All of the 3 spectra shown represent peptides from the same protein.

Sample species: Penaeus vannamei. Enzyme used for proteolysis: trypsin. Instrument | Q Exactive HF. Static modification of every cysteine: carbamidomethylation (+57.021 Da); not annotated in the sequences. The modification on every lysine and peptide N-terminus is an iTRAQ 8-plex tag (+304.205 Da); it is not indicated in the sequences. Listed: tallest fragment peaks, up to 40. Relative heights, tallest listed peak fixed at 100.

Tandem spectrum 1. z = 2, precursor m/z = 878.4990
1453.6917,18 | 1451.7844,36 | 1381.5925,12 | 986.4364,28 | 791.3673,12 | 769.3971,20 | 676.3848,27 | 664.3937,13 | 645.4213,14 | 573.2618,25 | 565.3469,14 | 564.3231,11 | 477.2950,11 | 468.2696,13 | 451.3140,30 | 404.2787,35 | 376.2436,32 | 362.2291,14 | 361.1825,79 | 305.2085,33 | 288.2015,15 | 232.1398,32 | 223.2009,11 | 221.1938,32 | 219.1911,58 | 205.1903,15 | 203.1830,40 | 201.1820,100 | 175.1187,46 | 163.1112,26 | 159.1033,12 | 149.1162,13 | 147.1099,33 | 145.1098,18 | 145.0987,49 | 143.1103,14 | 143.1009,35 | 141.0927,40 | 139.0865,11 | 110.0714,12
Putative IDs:
* VKEAFPDEGR - secure, 99%
Matched peaks:
175.1187	y1
232.1398	y2
361.1825	y3
404.2787	b1
573.2618	y5
791.3673	y7

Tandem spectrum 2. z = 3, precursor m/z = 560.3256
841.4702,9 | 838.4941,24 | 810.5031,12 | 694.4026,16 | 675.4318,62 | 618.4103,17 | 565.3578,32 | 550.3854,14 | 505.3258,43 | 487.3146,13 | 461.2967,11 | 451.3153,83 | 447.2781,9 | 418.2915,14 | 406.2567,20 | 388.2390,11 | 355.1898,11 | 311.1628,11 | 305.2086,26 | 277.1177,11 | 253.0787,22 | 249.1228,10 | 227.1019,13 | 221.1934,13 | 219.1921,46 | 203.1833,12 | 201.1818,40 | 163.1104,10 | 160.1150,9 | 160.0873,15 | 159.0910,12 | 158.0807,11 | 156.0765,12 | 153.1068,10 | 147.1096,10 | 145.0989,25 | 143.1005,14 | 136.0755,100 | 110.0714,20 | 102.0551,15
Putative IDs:
* TVIGYFENK - secure, 99%
Matched peaks:
102.0551	immonium E
136.0755	immonium Y
249.1228	int. FE-CO
277.1177	int. FE
305.2086	tag ion
406.2567	b1
451.3153	y1
487.3146	b2-H2O
505.3258	b2
565.3578	y2
618.4103	b3
675.4318	b4
694.4026	y3
810.5031	a5
838.4941	b5
841.4702	y4

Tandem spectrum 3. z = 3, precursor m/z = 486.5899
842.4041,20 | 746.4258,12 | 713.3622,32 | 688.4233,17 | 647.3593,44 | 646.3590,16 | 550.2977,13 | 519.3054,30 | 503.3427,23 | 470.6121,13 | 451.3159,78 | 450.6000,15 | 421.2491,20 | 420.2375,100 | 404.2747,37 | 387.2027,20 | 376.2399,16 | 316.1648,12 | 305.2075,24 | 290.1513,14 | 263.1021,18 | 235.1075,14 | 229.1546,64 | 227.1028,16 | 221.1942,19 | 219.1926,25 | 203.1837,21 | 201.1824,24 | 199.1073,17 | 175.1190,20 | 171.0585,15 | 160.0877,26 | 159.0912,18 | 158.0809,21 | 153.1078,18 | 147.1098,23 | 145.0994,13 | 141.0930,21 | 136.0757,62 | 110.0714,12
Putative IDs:
* DVPEYEVFR - secure, 99%
Matched peaks:
136.0757	immonium Y
175.1190	y1
420.2375	b1
421.2491	y3
519.3054	b2
550.2977	y4
713.3622	y5
842.4041	y6

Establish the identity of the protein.
Putative 4-coumarate--CoA ligase 1 (C7M84_008621, A0A423T944).

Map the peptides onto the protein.
VKEAFPDEGR (33-42), TVIGYFENK (120-128), DVPEYEVFR (129-137).

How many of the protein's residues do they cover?
Residue count: 28 covered of 585 total (5%).